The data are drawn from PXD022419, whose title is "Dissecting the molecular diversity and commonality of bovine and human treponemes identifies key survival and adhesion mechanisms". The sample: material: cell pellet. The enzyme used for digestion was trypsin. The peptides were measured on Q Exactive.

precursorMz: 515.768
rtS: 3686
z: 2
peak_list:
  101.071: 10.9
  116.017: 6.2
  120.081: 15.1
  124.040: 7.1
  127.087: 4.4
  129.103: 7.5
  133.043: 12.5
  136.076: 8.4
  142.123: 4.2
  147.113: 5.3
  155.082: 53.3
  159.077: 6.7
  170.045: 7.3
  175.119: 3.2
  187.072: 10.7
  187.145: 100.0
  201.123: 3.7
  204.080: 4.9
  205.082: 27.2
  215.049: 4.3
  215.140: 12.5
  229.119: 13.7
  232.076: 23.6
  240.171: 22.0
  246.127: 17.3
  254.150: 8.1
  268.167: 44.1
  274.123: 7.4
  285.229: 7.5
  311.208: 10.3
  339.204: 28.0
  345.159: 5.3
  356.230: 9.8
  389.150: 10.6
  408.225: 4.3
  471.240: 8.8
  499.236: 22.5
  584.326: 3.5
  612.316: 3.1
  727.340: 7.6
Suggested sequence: TLPGIAC[Carbamidomethyl]LDA
Match probability: 0.60
Measured neutral mass: 1029.521 Da
Assignments: y2 at 205.082 | b2 at 215.140 | y2-H2O at 187.072 | a2 at 187.145 | int(LPG) at 268.167 | int(PGIA) at 339.204 | int(IAC[Carbamidomethyl]) at 345.159 | int(C[Carbamidomethyl]LD) at 389.150 | int(PGIAC[Carbamidomethyl]) at 499.236 | int(PGIAC[Carbamidomethyl]L) at 612.316 | immonium C(cam) at 133.043